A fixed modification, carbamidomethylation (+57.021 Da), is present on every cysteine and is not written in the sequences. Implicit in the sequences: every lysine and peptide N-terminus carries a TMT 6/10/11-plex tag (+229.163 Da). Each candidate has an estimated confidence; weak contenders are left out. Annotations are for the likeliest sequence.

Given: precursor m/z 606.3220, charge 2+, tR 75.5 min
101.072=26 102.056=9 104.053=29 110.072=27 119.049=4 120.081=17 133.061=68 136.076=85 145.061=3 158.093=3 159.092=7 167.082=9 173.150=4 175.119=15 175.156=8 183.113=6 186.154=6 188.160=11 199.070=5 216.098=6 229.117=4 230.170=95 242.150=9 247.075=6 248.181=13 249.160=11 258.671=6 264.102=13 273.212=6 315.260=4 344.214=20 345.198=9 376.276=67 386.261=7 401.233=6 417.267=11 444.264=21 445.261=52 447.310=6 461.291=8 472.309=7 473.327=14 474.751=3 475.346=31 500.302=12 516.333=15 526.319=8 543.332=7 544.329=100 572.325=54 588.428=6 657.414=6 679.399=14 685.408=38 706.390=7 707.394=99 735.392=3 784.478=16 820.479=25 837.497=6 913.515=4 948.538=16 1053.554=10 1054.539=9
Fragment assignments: 133.061 y1 +N, 264.102 y2 +M, 344.214 b1 +N, 445.261 b2 +T, 544.329 b3 +V, 707.394 b4 +Y, 820.479 b5 +L, 948.538 b6 +Q, 247.075 y2-NH3, 526.319 b3-H2O, 417.267 a2, 516.333 a3, 679.399 a4, 242.150 internal-LQ, 101.072 Q immonium, 104.053 M immonium, 136.076 Y immonium, 230.170 tag ion
Putative peptide: NTVYLQMN, probability 99%
Formula: C50[13C]4H87N12[15N]O16S
Error: +6.2 ppm
Explained intensity: 56%
Bonds covered: 7 of 7
Protein match: IgH variable region (A0A291NGX5)
Residues: 96-103
Species: Felis catus
Precursor neutral mass: 1210.629 Da
Termini: one end was not made by the enzyme
Stretches of unproven order: none

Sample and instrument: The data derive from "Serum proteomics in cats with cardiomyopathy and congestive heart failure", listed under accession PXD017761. The origin of the sample is Felis catus. Sample details: material: serum. The protease here was trypsin. The measurements were made on Q Exactive.